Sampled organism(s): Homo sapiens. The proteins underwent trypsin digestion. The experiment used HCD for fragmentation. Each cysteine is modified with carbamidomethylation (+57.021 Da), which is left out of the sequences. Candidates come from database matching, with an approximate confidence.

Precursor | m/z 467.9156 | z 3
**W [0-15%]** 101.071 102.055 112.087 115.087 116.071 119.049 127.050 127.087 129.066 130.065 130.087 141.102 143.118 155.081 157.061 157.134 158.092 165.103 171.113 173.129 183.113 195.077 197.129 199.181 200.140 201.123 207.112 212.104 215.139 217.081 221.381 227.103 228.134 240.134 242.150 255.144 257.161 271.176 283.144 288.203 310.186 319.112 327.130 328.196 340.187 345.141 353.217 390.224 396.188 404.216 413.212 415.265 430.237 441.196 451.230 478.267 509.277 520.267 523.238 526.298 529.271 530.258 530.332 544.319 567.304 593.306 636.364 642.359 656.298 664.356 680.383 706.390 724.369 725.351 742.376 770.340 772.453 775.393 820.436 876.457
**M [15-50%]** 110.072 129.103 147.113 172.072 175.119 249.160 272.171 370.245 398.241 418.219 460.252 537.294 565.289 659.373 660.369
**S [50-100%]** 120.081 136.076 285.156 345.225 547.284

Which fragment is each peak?
y1 +R = 175.119, y2 +L = 288.203, y3 +G = 345.225, y4 +D = 460.252, y5 +S = 547.284, y6 +L = 660.369, y7 +D = 775.393, b2 +IG = 171.113, b3 +N = 285.156, b4 +L = 398.241, b5 +Q = 526.298, b7 +TD = 742.376, y1-NH3 = 158.092, y2-NH3 = 271.176, y3-NH3 = 328.196, y5-H2O = 529.271, y5-NH3 = 530.258, y6-H2O = 642.359, b5-NH3 = 509.277, b7-H2O = 724.369, b7-NH3 = 725.351, a2 = 143.118, a3 = 257.161, a4 = 370.245, int. QTD-H2O = 327.130, int. QTD = 345.141, int. GNLQ = 413.212, immonium Q = 101.071, immonium R-NH3 = 112.087

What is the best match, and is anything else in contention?
* IGNLQTDLSDGLR: 99%

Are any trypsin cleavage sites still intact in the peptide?
There are none.